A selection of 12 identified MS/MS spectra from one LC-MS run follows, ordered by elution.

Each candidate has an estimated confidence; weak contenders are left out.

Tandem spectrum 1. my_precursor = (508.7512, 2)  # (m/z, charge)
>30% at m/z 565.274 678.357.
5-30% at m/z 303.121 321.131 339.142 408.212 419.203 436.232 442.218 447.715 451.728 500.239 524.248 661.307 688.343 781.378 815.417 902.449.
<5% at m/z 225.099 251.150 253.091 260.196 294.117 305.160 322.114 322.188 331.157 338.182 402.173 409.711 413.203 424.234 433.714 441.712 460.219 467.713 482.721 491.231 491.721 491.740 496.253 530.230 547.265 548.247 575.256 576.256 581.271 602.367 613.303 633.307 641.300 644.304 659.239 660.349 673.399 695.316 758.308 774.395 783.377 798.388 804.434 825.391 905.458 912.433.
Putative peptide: NSHLENFR
Estimated probability: 0.99
Other contenders: none found
Elemental formula: C43H65N15O14
Identified fragments: 225.099 (internal SH), 251.150 (internal HL), 305.160 (y2-17), 321.131 (b3-18), 322.114 (b3-17), 322.188 (y2), 338.182 (internal SHL), 339.142 (b3), 408.212 (y6^2+), 419.203 (y3-17), 436.232 (y3), 451.728 (y7^2+), 500.239 (precursor-17^2+), 547.265 (y4-18), 548.247 (y4-17), 565.274 (y4), 581.271 (b5), 660.349 (y5-18), 678.357 (y5), 695.316 (b6), 798.388 (y6-17), 815.417 (y6), 902.449 (y7)

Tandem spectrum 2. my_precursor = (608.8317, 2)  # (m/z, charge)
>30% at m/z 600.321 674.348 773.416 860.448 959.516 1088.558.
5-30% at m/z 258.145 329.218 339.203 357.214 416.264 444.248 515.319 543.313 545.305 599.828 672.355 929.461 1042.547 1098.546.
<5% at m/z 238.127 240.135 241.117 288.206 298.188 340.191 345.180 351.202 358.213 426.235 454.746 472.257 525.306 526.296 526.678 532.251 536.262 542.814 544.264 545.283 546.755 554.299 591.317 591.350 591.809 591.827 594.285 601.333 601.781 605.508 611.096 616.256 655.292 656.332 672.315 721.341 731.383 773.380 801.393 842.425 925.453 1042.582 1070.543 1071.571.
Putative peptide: KEVSVEEQIR
Estimated probability: 0.99
Other contenders: none found
Elemental formula: C51H89N15O19
Identified fragments: 240.135 (b2-18), 241.117 (b2-17), 258.145 (b2), 288.206 (y2), 329.218 (a3), 339.203 (b3-18), 340.191 (b3-17), 357.214 (b3), 416.264 (y3), 426.235 (b4-18), 444.248 (b4), 515.319 (a5), 525.306 (b5-18), 543.313 (b5), 545.305 (y4), 599.828 (precursor-18^2+), 600.321 (precursor-17^2+), 656.332 (y5-18), 672.355 (b6), 674.348 (y5), 773.416 (y6), 801.393 (b7), 860.448 (y7), 929.461 (b8), 959.516 (y8), 1042.547 (b9), 1070.543 (y9-18), 1088.558 (y9)

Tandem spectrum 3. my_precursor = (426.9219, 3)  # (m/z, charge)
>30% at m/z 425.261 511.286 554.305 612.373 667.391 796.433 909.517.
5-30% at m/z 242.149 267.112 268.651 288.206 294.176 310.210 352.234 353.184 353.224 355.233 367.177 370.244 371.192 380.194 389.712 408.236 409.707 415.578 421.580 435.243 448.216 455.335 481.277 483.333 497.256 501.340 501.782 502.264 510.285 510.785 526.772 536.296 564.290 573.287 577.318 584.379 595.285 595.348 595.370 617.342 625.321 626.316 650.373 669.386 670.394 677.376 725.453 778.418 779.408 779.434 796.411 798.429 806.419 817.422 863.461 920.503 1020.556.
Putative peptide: KLQLELEHLR
Estimated probability: 0.99
Other contenders: none found
Elemental formula: C57H99N17O16
Identified fragments: 242.149 (internal LQ), 268.651 (y4-18^2+), 288.206 (y2), 352.234 (b3-18), 353.184 (internal QLE-18), 353.224 (b3-17), 355.233 (internal LQL), 370.244 (b3), 371.192 (internal QLE), 380.194 (internal LEH), 389.712 (y6-18^2+), 408.236 (y3-17), 425.261 (y3), 455.335 (a4), 483.333 (b4), 510.285 (y8-18^2+), 510.785 (y8-17^2+), 536.296 (y4-18), 554.305 (y4), 584.379 (a5), 595.348 (b5-17), 612.373 (b5), 650.373 (y5-17), 667.391 (y5), 725.453 (b6), 778.418 (y6-18), 779.408 (y6-17), 796.433 (y6), 909.517 (y7), 1020.556 (y8-17)

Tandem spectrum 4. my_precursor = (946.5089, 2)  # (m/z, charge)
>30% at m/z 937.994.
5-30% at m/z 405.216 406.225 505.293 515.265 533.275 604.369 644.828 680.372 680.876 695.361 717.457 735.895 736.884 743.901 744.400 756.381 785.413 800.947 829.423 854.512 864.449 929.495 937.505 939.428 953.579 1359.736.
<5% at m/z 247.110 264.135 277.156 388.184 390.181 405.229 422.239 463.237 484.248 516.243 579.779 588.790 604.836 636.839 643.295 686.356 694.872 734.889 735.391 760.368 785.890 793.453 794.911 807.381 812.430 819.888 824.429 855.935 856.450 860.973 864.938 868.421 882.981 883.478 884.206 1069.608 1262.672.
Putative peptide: QYIQPGHDVHIVVTSAK
Estimated probability: 0.99
Other contenders: none found
Elemental formula: C85H134N24O25
Identified fragments: 264.135 (a2), 277.156 (internal YI), 388.184 (b3-17), 405.216 (b3), 406.225 (y4), 505.293 (y5), 515.265 (b4-18), 516.243 (b4-17), 533.275 (b4), 579.779 (b10-17^2+), 604.369 (y6), 643.295 (internal PGHDVH), 644.828 (b11^2+), 680.372 (y13^2+), 680.876 (y13^2+ isotope), 717.457 (y7), 734.889 (b13-18^2+), 735.391 (b13-17^2+), 735.895 (y14-17^2+), 743.901 (b13^2+), 744.400 (y14^2+), 785.413 (b14-18^2+), 785.890 (b14-17^2+), 800.947 (y15^2+), 807.381 (b7-17), 829.423 (b15-17^2+), 854.512 (y8), 864.449 (b16-18^2+), 864.938 (b16-17^2+), 937.505 (precursor-18^2+), 937.994 (precursor-17^2+), 939.428 (b8), 953.579 (y9), 1262.672 (y12), 1359.736 (y13)

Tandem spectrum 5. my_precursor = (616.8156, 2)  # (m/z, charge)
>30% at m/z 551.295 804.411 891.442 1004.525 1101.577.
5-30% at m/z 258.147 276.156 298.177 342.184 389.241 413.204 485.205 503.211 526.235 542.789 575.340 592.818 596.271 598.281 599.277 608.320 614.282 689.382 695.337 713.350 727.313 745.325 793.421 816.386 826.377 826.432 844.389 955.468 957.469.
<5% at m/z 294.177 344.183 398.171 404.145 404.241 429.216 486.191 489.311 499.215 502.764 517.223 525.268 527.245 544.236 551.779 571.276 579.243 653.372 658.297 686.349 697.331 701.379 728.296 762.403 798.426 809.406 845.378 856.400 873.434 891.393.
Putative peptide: MPLSDNSVIEK
Estimated probability: 0.99
Other contenders: none found
Elemental formula: C52H89N13O19S
Identified fragments: 258.147 (y2-18), 276.156 (y2), 298.177 (internal PLS), 342.184 (b3), 389.241 (y3), 413.204 (internal PLSD), 429.216 (b4), 502.764 (y9^2+), 526.235 (b5-18), 527.245 (internal PLSDN), 544.236 (b5), 551.295 (y10^2+), 575.340 (y5), 614.282 (internal PLSDNS), 689.382 (y6), 727.313 (b7-18), 728.296 (b7-17), 745.325 (b7), 804.411 (y7), 826.377 (b8-18), 844.389 (b8), 873.434 (y8-18), 891.442 (y8), 957.469 (b9), 1004.525 (y9), 1101.577 (y10)

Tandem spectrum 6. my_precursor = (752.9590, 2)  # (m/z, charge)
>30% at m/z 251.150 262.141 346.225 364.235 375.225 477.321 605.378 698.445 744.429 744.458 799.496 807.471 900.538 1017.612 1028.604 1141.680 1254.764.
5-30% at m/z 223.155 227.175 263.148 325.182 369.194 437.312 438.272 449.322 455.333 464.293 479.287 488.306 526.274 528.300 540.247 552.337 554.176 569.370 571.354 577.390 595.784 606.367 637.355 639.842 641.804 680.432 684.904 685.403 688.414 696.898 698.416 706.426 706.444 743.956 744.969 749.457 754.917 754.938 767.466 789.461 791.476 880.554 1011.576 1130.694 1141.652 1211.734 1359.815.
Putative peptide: HLLIQTTPLLLDK
Estimated probability: 0.99
Other contenders: none found
Elemental formula: C70H121N17O19
Identified fragments: 223.155 (a2), 227.175 (internal LL), 251.150 (b2), 262.141 (y2), 346.225 (b3-18), 364.235 (b3), 375.225 (y3), 437.312 (internal PLLL), 449.322 (a4), 477.321 (b4), 488.306 (y4), 552.337 (internal PLLLD), 571.354 (y10^2+), 605.378 (b5), 680.432 (y6-18), 688.414 (b6-18), 698.445 (y6), 706.426 (b6), 743.956 (precursor-18^2+), 744.458 (precursor-17^2+), 789.461 (b7-18), 799.496 (y7), 807.471 (b7), 900.538 (y8), 1011.576 (y9-17), 1017.612 (b9), 1028.604 (y9), 1130.694 (b10), 1141.680 (y10), 1254.764 (y11)

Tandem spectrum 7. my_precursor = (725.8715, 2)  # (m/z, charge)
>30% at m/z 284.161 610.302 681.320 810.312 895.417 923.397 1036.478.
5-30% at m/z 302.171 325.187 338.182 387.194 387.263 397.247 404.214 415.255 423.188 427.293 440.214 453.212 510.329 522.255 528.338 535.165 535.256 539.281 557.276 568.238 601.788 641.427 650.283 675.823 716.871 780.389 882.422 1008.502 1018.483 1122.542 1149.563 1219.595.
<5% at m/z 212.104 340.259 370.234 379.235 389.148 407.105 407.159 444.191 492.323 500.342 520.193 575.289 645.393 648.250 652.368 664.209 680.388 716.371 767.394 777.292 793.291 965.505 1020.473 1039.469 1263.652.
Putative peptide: TSLLLLC(cam)DMQEK
Estimated probability: 0.99
Other contenders: none found
Elemental formula: C61H107N15O21S2
Identified fragments: 284.161 (b3-18), 302.171 (b3), 340.259 (internal LLL), 387.263 (a4), 389.148 (internal LC(cam)D), 397.247 (b4-18), 404.214 (y3), 407.105 (internal C(cam)DM), 415.255 (b4), 427.293 (internal SLLL), 500.342 (a5), 510.329 (b5-18), 520.193 (internal LC(cam)DM), 528.338 (b5), 535.165 (internal C(cam)DMQ), 535.256 (y4), 575.289 (y9^2+), 641.427 (b6), 650.283 (y5), 716.871 (precursor-18^2+), 793.291 (y6-17), 810.312 (y6), 923.397 (y7), 1036.478 (y8), 1149.563 (y9)
Another precursor seems to contribute: TMPNIDVIDDYR (2+), giving 338.182 (y2), 444.191 (b4), 453.212 (y3), 557.276 (b5), 568.238 (y4), 681.320 (y5), 780.389 (y6), 895.417 (y7), 1008.502 (y8), 1122.542 (y9), 1219.595 (y10)

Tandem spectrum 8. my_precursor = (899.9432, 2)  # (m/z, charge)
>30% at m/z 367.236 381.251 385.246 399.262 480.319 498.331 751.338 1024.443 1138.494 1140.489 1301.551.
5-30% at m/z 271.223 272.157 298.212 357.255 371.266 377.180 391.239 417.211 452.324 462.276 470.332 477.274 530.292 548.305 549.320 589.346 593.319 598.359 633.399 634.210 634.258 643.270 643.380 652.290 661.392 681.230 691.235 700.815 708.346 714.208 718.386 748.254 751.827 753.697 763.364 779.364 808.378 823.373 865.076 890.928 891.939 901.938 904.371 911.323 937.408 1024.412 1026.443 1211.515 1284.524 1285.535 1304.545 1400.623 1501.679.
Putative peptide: ALITVYNSNDDMAMIK
Estimated probability: 0.99
Other contenders: none found
Elemental formula: C77H127N19O26S2
Identified fragments: 298.212 (b3), 371.266 (a4), 377.180 (internal VYN), 381.251 (b4-18), 391.239 (y3), 399.262 (b4), 462.276 (y4), 470.332 (a5), 477.274 (internal ITVY), 480.319 (b5-18), 498.331 (b5), 593.319 (y5), 633.399 (a6), 643.380 (b6-18), 661.392 (b6), 700.815 (y12^2+), 708.346 (y6), 751.338 (y13^2+), 823.373 (y7), 890.928 (precursor-18^2+), 937.408 (y8), 1024.443 (y9), 1138.494 (y10), 1284.524 (y11-17), 1285.535 (y11-17 isotope), 1301.551 (y11), 1400.623 (y12), 1501.679 (y13)

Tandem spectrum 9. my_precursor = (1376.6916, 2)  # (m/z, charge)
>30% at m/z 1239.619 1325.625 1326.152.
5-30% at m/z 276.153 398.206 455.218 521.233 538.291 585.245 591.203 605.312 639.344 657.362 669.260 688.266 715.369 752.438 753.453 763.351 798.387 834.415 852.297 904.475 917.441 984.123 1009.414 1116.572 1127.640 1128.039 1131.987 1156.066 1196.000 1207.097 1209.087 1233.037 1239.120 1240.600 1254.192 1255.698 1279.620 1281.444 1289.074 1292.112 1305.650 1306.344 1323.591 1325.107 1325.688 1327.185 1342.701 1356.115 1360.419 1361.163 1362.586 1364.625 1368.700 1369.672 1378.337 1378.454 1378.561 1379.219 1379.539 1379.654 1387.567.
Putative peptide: GLGITGGTLDKLESMPGYQTQLTDEK
Estimated probability: 0.90
Other contenders: none found
Elemental formula: C118H194N30O43S
Identified fragments: 276.153 (y2), 538.291 (b7-18), 605.312 (y5), 639.344 (b8-18), 657.362 (b8), 715.369 (y6-18), 752.438 (b9-18), 834.415 (y7), 1156.066 (y21^2+), 1239.120 (b24^2+), 1239.619 (b24^2+ isotope), 1255.698 (b13), 1279.620 (y11), 1325.688 (b14-17), 1342.701 (b14)

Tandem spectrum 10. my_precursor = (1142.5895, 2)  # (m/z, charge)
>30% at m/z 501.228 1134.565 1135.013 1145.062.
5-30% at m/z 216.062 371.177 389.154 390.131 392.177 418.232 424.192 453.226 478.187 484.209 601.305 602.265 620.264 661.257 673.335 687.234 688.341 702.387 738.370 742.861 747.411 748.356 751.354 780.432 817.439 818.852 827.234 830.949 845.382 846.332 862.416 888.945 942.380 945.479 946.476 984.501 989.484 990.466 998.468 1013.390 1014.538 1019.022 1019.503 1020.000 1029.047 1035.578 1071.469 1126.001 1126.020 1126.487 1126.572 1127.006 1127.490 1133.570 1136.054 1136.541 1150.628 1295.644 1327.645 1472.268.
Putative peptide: NPQFDFLKPAHGLFNYFTK
Estimated probability: 0.90
Other contenders: none found
Elemental formula: C111H154N26O27
Identified fragments: 602.265 (b5), 845.382 (b7-17), 862.416 (b7), 945.479 (b16^2+), 1019.022 (b17^2+), 1126.572 (y9), 1133.570 (precursor-18^2+), 1295.644 (b11)

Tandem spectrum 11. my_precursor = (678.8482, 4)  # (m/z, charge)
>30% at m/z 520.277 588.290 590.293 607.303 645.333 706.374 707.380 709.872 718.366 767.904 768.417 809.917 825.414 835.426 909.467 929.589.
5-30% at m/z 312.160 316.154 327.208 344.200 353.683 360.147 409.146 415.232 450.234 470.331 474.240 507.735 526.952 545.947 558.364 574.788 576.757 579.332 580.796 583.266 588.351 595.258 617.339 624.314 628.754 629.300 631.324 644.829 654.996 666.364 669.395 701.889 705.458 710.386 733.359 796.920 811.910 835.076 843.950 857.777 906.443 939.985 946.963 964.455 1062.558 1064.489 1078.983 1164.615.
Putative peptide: KTQDPPIEHELFVTLEEVSNGTTK
Estimated probability: 0.90
Other contenders: none found
Elemental formula: C119H190N30O42
Identified fragments: 520.277 (y5), 545.947 (b14^3+), 580.796 (y11-18^2+), 588.290 (b10^2+), 607.303 (y6), 644.829 (b11^2+), 706.374 (y7), 718.366 (b12^2+), 767.904 (b13^2+), 809.917 (b14-17^2+), 825.414 (y15-17^2+), 835.426 (y8), 909.467 (b8), 964.455 (y9)

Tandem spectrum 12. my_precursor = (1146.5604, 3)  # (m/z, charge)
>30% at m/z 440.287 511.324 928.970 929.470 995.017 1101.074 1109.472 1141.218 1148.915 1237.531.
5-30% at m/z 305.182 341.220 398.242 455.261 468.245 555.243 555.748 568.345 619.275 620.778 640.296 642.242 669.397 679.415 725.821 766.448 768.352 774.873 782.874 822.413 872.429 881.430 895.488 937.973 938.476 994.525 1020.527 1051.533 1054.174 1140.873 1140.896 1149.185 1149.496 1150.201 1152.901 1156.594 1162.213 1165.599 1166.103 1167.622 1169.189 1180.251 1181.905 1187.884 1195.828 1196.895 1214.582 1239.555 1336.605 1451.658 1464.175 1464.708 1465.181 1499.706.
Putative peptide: IQVSGPTGEGEDTYIITILNVQPEDQGDYSAK
Estimated probability: 0.90
Other contenders: none found
Elemental formula: C149H233N37O56
Identified fragments: 305.182 (y3), 341.220 (b3), 440.287 (internal ILNV), 455.261 (internal LNVQ), 468.245 (y4), 555.243 (y10^2+), 619.275 (y11^2+), 640.296 (y6), 725.821 (y13^2+), 768.352 (y7), 1109.472 (y10), 1140.873 (precursor-17^3+), 1237.531 (y11), 1336.605 (y12)

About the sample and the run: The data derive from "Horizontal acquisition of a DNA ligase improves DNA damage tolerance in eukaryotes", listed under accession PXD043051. Origin (species): Adineta vaga. Sample details: material: whole animal soluble protein extract. For digestion, trypsin was used. The instrument was timsTOF Pro.